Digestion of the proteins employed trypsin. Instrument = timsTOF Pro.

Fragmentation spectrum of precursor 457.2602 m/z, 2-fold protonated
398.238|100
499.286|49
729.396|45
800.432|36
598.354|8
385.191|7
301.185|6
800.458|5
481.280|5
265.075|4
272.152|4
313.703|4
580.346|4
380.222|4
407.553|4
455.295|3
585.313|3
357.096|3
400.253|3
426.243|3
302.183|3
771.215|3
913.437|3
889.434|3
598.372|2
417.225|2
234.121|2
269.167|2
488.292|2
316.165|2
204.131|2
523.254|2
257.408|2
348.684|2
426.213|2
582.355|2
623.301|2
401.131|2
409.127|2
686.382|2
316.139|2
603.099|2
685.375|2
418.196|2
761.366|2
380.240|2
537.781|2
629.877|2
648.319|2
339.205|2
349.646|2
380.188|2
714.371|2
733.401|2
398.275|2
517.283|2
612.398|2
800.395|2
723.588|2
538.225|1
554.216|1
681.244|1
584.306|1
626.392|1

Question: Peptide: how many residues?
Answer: The peptide has 9 residues.

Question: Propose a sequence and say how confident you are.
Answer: IAMVTPPGK (firm, 99%)

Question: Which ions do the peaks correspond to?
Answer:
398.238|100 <y4>
499.286|49 <y5>
729.396|45 <y7>
800.432|36 <y8>
598.354|8 <y6>
385.191|7 <unknown>
301.185|6 <y3>
800.458|5 <unknown>
481.280|5 <y5-H2O>
265.075|4 <unknown>
272.152|4 <unknown>
313.703|4 <unknown>
580.346|4 <y6-H2O>
380.222|4 <unknown>
407.553|4 <unknown>
455.295|3 <unknown>
585.313|3 <unknown>
357.096|3 <unknown>
400.253|3 <unknown>
426.243|3 <unknown>
302.183|3 <unknown>
771.215|3 <unknown>
913.437|3 <unknown>
889.434|3 <unknown>
598.372|2 <unknown>
417.225|2 <unknown>
234.121|2 <unknown>
269.167|2 <unknown>
488.292|2 <unknown>
316.165|2 <b3>
204.131|2 <y2>
523.254|2 <unknown>
257.408|2 <unknown>
348.684|2 <unknown>
426.213|2 <unknown>
582.355|2 <unknown>
623.301|2 <unknown>
401.131|2 <unknown>
409.127|2 <unknown>
686.382|2 <unknown>
316.139|2 <unknown>
603.099|2 <unknown>
685.375|2 <unknown>
418.196|2 <unknown>
761.366|2 <unknown>
380.240|2 <unknown>
537.781|2 <unknown>
629.877|2 <unknown>
648.319|2 <unknown>
339.205|2 <unknown>
349.646|2 <unknown>
380.188|2 <unknown>
714.371|2 <unknown>
733.401|2 <unknown>
398.275|2 <unknown>
517.283|2 <unknown>
612.398|2 <unknown>
800.395|2 <unknown>
723.588|2 <unknown>
538.225|1 <unknown>
554.216|1 <unknown>
681.244|1 <unknown>
584.306|1 <unknown>
626.392|1 <unknown>

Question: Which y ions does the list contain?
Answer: y2, y3, y4, y5, y6, y7 and y8.

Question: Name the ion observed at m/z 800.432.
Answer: m/z: 800.432 | Ion: y8 | Description: the last 8 residues (AMVTPPGK), charge 1+

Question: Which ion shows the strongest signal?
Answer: That's y4 at m/z 398.238, in other words the last 4 residues (PPGK), charge 1+.

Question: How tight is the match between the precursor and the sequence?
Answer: Referenced to the computed m/z of 457.2624, the error is -4.8 ppm.